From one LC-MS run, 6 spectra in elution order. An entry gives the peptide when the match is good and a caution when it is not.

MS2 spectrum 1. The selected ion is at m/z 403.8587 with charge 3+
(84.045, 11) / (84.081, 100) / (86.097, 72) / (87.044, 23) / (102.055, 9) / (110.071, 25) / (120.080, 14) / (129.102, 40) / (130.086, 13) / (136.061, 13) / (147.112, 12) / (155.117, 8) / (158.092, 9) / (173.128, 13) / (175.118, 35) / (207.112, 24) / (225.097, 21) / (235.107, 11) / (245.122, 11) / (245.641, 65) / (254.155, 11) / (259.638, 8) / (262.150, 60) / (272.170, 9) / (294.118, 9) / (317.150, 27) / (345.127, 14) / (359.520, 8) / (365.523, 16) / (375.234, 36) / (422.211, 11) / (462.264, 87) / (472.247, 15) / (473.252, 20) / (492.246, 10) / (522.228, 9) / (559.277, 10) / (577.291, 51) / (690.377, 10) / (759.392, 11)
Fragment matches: [(84.081, "immonium K-NH3"), (462.264, "y4"), (86.097, "immonium L/I"), (262.150, "y2"), (577.291, "y5"), (375.234, "y3"), (175.118, "y1"), (110.071, "immonium H"), (225.097, "int. SH"), (759.392, "y7-H3PO4"), (422.211, "b4-H3PO4"), (245.122, "y2-NH3"), (492.246, "y9-H3PO4(2+)"), (559.277, "y5-H2O"), (690.377, "y6"), (158.092, "y1-NH3")]
First choice: KSHS[Phospho]LDSLSR
ID confidence: weak
Not ruled out: KS[Phospho]HSLDSLSR (weak)
Neutral mass: 1208.554 Da

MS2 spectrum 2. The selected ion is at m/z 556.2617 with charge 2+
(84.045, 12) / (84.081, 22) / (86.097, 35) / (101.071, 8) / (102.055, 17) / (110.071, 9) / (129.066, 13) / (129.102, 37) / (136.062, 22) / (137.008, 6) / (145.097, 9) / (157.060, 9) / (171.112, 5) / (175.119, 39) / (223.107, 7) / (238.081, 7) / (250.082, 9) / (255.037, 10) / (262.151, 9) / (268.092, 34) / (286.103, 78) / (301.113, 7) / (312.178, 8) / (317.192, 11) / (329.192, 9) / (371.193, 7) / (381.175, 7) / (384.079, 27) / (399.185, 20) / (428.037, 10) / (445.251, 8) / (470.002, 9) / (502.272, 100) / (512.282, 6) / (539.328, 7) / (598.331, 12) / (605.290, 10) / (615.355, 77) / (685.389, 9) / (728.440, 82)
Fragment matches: [(502.272, "y5"), (728.440, "y7"), (286.103, "b3-H3PO4"), (615.355, "y6"), (175.119, "y1"), (86.097, "immonium L/I"), (384.079, "b3"), (399.185, "b4-H3PO4"), (102.055, "immonium E"), (598.331, "y6-NH3"), (84.045, "immonium E-H2O"), (317.192, "y3"), (255.037, "b2"), (157.060, "b2-H3PO4"), (445.251, "y4"), (101.071, "immonium Q"), (171.112, "int. LG")]
First choice: SS[Phospho]ELLGQAAR
ID confidence: moderate
Not ruled out: S[Phospho]SELLGQAAR (very weak)
Neutral mass: 1110.509 Da

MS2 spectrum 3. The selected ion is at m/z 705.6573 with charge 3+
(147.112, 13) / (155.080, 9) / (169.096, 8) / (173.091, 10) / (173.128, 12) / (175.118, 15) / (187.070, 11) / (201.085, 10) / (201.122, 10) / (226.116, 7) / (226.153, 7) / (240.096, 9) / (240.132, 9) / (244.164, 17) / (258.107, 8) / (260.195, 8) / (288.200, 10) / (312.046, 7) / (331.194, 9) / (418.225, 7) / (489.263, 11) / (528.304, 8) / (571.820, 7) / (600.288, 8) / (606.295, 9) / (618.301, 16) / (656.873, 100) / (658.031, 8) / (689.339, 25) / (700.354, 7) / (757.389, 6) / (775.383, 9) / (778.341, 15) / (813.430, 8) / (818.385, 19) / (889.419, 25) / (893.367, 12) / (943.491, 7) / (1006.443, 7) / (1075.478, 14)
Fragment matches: [(889.419, "y9"), (689.339, "y7"), (818.385, "y8"), (244.164, "y2"), (618.301, "y6"), (1075.478, "y11"), (147.112, "y1"), (489.263, "y5"), (240.096, "int. GEA-H2O"), (331.194, "y3"), (258.107, "int. GEA"), (813.430, "b9-H3PO4"), (600.288, "y6-H2O"), (700.354, "b8-H3PO4"), (226.153, "y2-H2O"), (418.225, "y4")]
First choice: SSKAS[Phospho]LGSLEGEAEAEASSPK
ID confidence: very weak
Not ruled out: S[Phospho]SKASLGSLEGEAEAEASSPK (very weak); SSKASLGS[Phospho]LEGEAEAEASSPK (very weak); SS[Phospho]KASLGSLEGEAEAEASSPK (very weak)
Neutral mass: 2113.950 Da

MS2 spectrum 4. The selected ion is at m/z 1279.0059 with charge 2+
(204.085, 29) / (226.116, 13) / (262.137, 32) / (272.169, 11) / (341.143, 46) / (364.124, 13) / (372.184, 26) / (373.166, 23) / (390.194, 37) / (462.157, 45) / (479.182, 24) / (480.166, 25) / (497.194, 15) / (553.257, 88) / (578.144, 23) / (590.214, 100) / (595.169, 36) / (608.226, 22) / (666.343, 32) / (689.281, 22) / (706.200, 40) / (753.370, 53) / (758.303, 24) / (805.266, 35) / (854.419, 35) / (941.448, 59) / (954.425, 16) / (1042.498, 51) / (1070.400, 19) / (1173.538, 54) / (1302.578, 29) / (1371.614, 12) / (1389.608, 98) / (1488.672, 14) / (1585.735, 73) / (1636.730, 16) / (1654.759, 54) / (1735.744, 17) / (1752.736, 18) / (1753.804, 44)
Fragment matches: [(1389.608, "y12"), (553.257, "y4"), (1585.735, "y14"), (941.448, "y8"), (1173.538, "y10"), (1654.759, "y15-H3PO4"), (753.370, "y6"), (1042.498, "y9"), (341.143, "int. PDQ"), (1753.804, "y16-H3PO4"), (706.200, "b6"), (390.194, "y3"), (854.419, "y7"), (805.266, "b7"), (262.137, "y2"), (666.343, "y5"), (1302.578, "y11"), (372.184, "y3-H2O"), (480.166, "b5-H3PO4"), (373.166, "y3-NH3"), (578.144, "b5"), (608.226, "b6-H3PO4"), (1070.400, "b10-H3PO4"), (1752.736, "y15"), (1488.672, "y13"), (364.124, "int. VS[Phospho]P")]
First choice: [Gln->pyro-Glu]-QSS[Phospho]PDQVS[Phospho]PVSEMTSTSLYQDK
ID confidence: moderate
Not ruled out: [Gln->pyro-Glu]-QS[Phospho]SPDQVS[Phospho]PVSEMTSTSLYQDK (very weak)
Neutral mass: 2555.997 Da

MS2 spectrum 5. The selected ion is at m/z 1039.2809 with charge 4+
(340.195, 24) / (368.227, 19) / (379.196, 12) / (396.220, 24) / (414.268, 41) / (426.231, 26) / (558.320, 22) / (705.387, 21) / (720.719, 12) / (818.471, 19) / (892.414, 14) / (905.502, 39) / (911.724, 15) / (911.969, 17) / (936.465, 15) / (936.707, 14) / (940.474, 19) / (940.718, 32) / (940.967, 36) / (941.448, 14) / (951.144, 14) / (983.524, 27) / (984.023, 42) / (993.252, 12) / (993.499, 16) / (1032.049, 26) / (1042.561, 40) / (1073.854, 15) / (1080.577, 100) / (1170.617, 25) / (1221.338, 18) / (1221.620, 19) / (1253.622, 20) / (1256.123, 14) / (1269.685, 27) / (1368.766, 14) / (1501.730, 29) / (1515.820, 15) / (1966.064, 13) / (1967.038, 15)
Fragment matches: [(1080.577, "y20(2+)"), (984.023, "y18(2+)+i"), (414.268, "y4"), (1042.561, "y10"), (905.502, "y9"), (1269.685, "y12"), (983.524, "y18(2+)"), (426.231, "int. PSLQ"), (1032.049, "y19(2+)"), (1170.617, "y11"), (340.195, "int. PNK"), (396.220, "b4"), (558.320, "y6"), (705.387, "y7"), (1253.622, "y35(3+)"), (368.227, "a4"), (818.471, "y8"), (1515.820, "y14"), (1073.854, "y30(3+)"), (1256.123, "y23(2+)"), (720.719, "y20(3+)"), (379.196, "b4-NH3")]
First choice: NAPLPSLQNGPNTPNKPSS[Phospho]PPPPQQFVVQHSLFGSPVAK
ID confidence: weak
Not ruled out: NAPLPSLQNGPNT[Phospho]PNKPSSPPPPQQFVVQHSLFGSPVAK (very weak); NAPLPSLQNGPNTPNKPS[Phospho]SPPPPQQFVVQHSLFGSPVAK (very weak)
Neutral mass: 4153.094 Da

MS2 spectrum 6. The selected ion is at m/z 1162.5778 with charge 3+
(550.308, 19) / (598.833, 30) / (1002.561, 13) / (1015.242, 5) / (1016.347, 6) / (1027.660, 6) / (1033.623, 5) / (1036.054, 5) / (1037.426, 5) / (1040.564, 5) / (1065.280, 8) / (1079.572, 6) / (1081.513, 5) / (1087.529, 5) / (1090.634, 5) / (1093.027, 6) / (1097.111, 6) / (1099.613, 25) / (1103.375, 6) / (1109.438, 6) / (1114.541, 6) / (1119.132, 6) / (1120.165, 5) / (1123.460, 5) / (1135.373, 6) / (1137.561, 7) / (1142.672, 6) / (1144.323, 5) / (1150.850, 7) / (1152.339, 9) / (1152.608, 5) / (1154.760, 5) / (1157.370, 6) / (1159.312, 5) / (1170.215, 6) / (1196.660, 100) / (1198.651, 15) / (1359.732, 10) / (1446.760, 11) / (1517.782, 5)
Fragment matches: [(1196.660, "y12"), (598.833, "y12(2+)"), (1099.613, "y11"), (550.308, "y11(2+)"), (1002.561, "y10"), (1446.760, "y14"), (1359.732, "y13"), (1517.782, "y15"), (1152.608, "y22(2+)")]
First choice: ISKFS[Phospho]PIEEAKDVESDLASYPPPAVSSSLVSR
ID confidence: weak
Not ruled out: IS[Phospho]KFSPIEEAKDVESDLASYPPPAVSSSLVSR (very weak); ISKFSPIEEAKDVES[Phospho]DLASYPPPAVSSSLVSR (very weak)
Neutral mass: 3484.712 Da

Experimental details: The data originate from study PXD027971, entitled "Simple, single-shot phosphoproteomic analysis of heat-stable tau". Organisms in this study: Macaca mulatta and Rattus norvegicus. Conditions of this sample: material: dorsolateral prefrontal cortex; time: 25.3 years of age; age group: aged; extract: heat-stable fraction, TiO2 phosphopeptide enrichment. Cleaved with trypsin. The data come from Q Exactive.